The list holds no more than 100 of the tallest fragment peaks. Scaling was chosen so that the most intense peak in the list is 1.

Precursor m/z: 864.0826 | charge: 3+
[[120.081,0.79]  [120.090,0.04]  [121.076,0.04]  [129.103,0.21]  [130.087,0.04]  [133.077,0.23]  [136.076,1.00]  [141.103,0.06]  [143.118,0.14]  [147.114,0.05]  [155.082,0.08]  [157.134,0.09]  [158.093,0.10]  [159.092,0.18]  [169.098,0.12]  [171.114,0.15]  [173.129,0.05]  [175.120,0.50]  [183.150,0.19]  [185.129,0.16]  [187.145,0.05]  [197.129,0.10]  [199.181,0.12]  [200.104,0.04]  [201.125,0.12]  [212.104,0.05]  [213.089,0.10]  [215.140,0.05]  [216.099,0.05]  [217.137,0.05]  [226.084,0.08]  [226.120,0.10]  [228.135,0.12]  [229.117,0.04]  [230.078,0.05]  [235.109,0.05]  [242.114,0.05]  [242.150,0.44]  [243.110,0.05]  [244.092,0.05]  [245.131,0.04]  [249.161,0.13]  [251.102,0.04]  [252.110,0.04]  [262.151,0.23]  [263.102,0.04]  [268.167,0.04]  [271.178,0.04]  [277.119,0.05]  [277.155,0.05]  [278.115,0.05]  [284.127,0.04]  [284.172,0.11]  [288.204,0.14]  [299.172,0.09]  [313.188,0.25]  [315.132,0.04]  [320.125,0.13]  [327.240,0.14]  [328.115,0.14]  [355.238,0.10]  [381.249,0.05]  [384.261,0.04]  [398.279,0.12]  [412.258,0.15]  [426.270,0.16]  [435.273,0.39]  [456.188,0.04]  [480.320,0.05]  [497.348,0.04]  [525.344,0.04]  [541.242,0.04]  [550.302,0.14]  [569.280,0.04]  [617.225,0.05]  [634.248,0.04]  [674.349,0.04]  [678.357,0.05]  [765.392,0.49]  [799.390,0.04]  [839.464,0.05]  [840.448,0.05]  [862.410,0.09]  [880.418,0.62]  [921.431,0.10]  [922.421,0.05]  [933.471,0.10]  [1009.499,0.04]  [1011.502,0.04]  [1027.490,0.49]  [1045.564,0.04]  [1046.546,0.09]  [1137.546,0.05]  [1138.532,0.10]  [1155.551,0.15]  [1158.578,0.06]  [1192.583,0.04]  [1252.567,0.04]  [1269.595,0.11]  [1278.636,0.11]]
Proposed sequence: LAGLAVQADFGDYNQFDSQDFLR, 0.99
Modifications: none; Calculated mass: 2589.2136 Da; Error: +4.8 ppm; Intensity explained: 66%; Protein: Tyrosine-protein phosphatase non-receptor type 14 (PTPN14, Q15678)
Annotation:
mz,ion
120.08,imm. F
136.08,imm. Y
143.12,GL-CO internal
157.13,a2
158.09,y1-NH3
171.11,GL internal
175.12,y1
185.13,b2
200.10,QA internal
216.10,SQ internal
228.14,VQ internal
235.11,DF-CO internal
242.15,b3
243.11,NQ internal
244.09,QD internal
263.10,DF internal
271.18,y2-NH3
278.12,YN internal
288.20,y2
299.17,AVQ internal
313.19,AGLA internal
315.13,QAD internal
320.13,DFG internal
327.24,a4
355.24,b4
398.28,a5
412.26,LAVQ internal
426.27,b5
435.27,y3
497.35,a6
525.34,b6
550.30,y4
569.28,y9-H2O++
678.36,y5
765.39,y6
839.46,b9
862.41,y7-H2O
880.42,y7
1027.49,y8
1137.55,y9-H2O
1138.53,y9-NH3
1155.55,y9
1158.58,b12
1252.57,y10-NH3
1269.60,y10

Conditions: Sample from Homo sapiens. Sample conditions: strain: HEK293T; material: cells; genotype: Flag-YAP with HA-TAK1 overexpression; extract: anti-Flag immunoprecipitate (YAP). Proteolytic enzyme: trypsin. Acquisition details: instrument LTQ Orbitrap Elite, fragmentation HCD.